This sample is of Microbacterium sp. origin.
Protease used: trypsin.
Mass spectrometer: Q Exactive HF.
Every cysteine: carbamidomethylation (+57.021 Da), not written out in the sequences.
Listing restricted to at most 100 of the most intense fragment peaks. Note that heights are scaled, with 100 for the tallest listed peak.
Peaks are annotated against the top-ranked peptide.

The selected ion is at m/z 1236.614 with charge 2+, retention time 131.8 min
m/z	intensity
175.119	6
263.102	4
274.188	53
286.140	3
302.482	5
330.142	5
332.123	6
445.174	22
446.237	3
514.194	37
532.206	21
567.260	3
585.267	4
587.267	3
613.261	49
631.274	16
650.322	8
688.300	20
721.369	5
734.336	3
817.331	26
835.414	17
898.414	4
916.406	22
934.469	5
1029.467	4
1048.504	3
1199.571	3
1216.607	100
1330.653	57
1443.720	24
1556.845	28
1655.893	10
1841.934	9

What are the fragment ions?
y1 = 175.119, int. FD = 263.102, y2 = 274.188, int. VGE = 286.140, b3 = 330.142, b4 = 445.174, y4 = 446.237, b5-H2O = 514.194, b5 = 532.206, b6-H2O = 613.261, b6 = 631.274, y6 = 650.322, b7 = 688.300, y7 = 721.369, b8 = 817.331, y8 = 835.414, b9 = 916.406, y9 = 934.469, y10 = 1048.504, y12-NH3 = 1199.571, y12 = 1216.607, y13 = 1330.653, y14 = 1443.720, y15 = 1556.845, y16 = 1655.893, y18 = 1841.934

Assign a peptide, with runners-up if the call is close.
- (pyro)-QAFDSVGEVLLNPANVNAGFGDVR - 0.99

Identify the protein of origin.
Extracellular solute-binding protein (PWF71_13310, A0AAJ5V9D1, Microbacterium maritypicum), residues 243 to 266 (other genes whose proteins hold it: 1).

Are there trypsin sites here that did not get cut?
It has none.